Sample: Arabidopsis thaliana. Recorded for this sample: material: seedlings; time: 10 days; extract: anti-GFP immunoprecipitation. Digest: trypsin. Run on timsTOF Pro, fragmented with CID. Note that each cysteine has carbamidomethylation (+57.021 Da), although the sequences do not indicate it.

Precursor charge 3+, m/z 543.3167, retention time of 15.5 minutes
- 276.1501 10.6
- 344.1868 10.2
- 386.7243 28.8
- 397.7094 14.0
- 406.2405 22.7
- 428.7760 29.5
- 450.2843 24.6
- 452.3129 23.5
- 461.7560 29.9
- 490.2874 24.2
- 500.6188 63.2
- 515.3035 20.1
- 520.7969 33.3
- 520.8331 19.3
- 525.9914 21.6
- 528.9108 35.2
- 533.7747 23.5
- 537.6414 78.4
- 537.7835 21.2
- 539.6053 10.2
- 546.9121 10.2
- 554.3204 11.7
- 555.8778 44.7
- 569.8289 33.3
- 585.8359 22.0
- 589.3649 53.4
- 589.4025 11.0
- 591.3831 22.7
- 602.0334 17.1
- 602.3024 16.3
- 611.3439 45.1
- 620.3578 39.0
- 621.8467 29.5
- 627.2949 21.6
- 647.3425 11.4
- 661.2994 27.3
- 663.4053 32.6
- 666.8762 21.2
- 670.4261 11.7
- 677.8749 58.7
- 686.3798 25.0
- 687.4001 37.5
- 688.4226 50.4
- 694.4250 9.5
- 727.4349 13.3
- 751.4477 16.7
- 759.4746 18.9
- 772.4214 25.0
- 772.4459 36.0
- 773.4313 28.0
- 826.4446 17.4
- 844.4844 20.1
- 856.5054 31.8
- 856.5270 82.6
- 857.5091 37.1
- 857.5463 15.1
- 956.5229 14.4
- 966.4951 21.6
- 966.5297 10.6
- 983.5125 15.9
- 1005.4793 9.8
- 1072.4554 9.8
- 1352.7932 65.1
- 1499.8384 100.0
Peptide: KKEEEKPAVVTIEK [confident]
Mods: none; Calculated monoisotopic mass: 1626.9192 Da; Matched intensity: 42%; Bonds covered: 10 of 13; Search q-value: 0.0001; Measured neutral mass: 1626.928 Da; Order not shown by the fragments: E4-K6, E13-K14
Labelled peaks: 276.15: y2, 461.76: b8-H2O++, 490.29: y4, 500.62: y13+++, 537.64: p-NH3+++, 569.83: b10++, 589.36: y5, 611.34: b11-H2O++, 620.36: b11++, 621.85: y11++, 627.29: b5-NH3, 670.43: y6-H2O, 686.38: y12++, 688.42: y6, 759.47: y7, 772.42: b6, 856.51: y8, 1352.79: b12, 1499.84: y13